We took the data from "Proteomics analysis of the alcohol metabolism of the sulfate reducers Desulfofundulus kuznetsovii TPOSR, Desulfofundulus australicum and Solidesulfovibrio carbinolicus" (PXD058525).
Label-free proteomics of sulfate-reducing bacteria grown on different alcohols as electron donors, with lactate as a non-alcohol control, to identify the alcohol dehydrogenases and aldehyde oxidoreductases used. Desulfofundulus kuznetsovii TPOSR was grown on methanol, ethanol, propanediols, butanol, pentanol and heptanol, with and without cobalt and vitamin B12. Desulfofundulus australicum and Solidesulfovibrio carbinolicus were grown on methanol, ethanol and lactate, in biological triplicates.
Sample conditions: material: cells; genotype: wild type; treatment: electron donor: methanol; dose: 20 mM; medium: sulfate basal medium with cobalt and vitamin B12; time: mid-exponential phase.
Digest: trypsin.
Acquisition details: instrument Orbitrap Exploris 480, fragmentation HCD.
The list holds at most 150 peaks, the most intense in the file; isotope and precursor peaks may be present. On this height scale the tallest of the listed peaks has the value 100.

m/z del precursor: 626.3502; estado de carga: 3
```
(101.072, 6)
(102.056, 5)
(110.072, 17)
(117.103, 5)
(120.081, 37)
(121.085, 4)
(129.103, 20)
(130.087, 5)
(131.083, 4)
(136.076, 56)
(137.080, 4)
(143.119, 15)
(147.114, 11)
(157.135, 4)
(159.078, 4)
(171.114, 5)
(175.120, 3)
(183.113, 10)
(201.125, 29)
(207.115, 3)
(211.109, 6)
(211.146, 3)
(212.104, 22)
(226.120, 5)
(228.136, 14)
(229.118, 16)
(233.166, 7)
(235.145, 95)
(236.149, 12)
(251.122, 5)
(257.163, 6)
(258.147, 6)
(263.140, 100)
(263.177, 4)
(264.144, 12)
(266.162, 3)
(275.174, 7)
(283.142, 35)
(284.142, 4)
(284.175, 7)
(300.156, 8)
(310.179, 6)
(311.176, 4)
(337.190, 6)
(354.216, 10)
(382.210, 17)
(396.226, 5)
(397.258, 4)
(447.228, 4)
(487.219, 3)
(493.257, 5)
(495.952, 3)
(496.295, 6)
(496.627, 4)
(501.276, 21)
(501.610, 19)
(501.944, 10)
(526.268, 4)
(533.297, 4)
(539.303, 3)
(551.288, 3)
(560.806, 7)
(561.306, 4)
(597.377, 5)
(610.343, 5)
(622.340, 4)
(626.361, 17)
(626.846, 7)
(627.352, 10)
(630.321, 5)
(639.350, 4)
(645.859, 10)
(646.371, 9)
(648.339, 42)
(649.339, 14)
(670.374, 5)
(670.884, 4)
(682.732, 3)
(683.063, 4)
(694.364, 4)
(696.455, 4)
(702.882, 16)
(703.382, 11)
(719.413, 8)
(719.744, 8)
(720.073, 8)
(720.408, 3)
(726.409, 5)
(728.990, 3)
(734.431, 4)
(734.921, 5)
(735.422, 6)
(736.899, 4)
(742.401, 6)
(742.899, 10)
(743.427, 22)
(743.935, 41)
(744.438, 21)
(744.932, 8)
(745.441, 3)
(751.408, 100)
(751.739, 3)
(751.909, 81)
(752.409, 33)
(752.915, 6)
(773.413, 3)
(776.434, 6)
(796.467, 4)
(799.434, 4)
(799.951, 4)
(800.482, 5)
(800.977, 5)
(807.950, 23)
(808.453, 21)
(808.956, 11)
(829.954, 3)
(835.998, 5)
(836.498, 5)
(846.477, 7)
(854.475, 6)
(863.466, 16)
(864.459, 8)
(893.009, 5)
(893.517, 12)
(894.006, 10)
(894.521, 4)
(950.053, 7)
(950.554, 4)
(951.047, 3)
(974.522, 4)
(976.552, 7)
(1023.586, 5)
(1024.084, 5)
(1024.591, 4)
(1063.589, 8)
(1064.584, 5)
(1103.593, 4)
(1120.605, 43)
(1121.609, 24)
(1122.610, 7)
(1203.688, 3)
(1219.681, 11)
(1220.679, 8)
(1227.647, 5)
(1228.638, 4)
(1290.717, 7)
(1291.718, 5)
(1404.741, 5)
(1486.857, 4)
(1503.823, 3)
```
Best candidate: YVIPNAVGSLSKPFEQK
ID confidence: 99%
Also possible: none
Chemical formula: C87H137N21O25 | Cleavages seen: 14 of 16 | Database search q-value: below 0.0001 | From protein: Response regulator (C3Y92_14610, A0A4P6HSL9) | Precursor neutral mass: 1876.029 Da
Matched peaks: 147.114 (y(1)+), 275.174 (y(2)+), 551.288 (y(4)+), 648.339 (y(5)+), 776.434 (y(6)+), 863.466 (y(7)+), 976.552 (y(8)+), 1063.589 (y(9)+), 1120.605 (y(10)+), 560.806 (y(10)++), 1219.681 (y(11)+), 610.343 (y(11)++), 1290.717 (y(12)+), 645.859 (y(12)++), 702.882 (y(13)++), 751.408 (y(14)++), 501.276 (y(14)+++), 807.950 (y(15)++), 263.140 (b(2)+), 129.103 (y(1)-H2O+), 130.087 (y(1)-NH3+), 257.163 (y(2)-H2O+), 258.147 (y(2)-NH3+), 694.364 (y(13)-NH3++), 742.401 (y(14)-H2O++), 742.899 (y(14)-NH3++), 799.434 (y(15)-NH3++), 235.145 (a(2)+), 143.119 (int(AV-CO)), 171.114 (int(AV)), 183.113 (int(SL-H2O)), 201.125 (int(SL)), 211.146 (int(IP)), 212.104 (int(PN)), 228.136 (int(AVG)), 283.142 (int(PNA)), 382.210 (int(PNAV)), 396.226 (int(IPNA)), 526.268 (int(PNAVGS)), 101.072 (imm. Q), 102.056 (imm. E), 120.081 (imm. F), 136.076 (imm. Y), 121.085 (imm. F isotope), 137.080 (imm. Y isotope), 236.149 (a(2)+ isotope), 264.144 (b(2)+ isotope), 501.610 (y(14)+++ isotope), 501.944 (y(14)+++ 2nd isotope), 561.306 (y(10)++ isotope), 649.339 (y(5)+ isotope), 703.382 (y(13)++ isotope), 751.909 (y(14)++ isotope), 752.409 (y(14)++ 2nd isotope), 752.915 (y(14)++ 3rd isotope), 808.453 (y(15)++ isotope), 808.956 (y(15)++ 2nd isotope), 1064.584 (y(9)+ isotope), 1121.609 (y(10)+ isotope), 1122.610 (y(10)+ 2nd isotope), 1220.679 (y(11)+ isotope), 1291.718 (y(12)+ isotope)